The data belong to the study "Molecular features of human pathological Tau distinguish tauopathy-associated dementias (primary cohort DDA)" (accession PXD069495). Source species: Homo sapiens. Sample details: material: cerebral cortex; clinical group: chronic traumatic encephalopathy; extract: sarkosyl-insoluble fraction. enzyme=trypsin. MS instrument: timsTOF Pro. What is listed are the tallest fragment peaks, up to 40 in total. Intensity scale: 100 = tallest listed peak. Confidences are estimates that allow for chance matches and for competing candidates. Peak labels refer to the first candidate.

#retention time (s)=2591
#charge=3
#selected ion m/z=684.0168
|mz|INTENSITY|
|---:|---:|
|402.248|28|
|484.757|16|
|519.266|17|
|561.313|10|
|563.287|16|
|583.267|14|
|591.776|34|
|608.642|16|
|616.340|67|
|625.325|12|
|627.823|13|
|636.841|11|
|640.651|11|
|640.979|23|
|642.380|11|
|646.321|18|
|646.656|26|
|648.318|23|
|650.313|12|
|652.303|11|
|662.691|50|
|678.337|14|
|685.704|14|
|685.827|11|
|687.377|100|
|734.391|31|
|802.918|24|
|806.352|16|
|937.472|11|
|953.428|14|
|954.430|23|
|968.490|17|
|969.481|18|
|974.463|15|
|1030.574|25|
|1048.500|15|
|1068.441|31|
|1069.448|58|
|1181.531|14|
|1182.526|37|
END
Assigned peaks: 402.248 [y4]; 484.757 [y10(2+)]; 519.266 [b5-CH4SO]; 583.267 [b5]; 616.340 [y6]; 646.321 [y18(3+)]; 646.656 [y18(3+) 13C]; 678.337 [precursor-NH3(3+)]; 687.377 [y7]; 734.391 [y14(2+)]; 802.918 [y15(2+)]; 968.490 [y10]; 969.481 [b8]
Proposed peptide: INM[Oxidation]AHLC[Propionamide]VIGSHAVN[Deamidated]GVAR, probability 90%
Elemental formula: C86H144N28O26S2
Monoisotopic mass: 2049.0248 Da
Explained intensity: 42%
Cleavages seen: 8 of 18
Neutral mass: 2049.029 Da
Order not shown by the fragments: N2-A4, L6-V8, G10-H12, V14-N15, G16-R19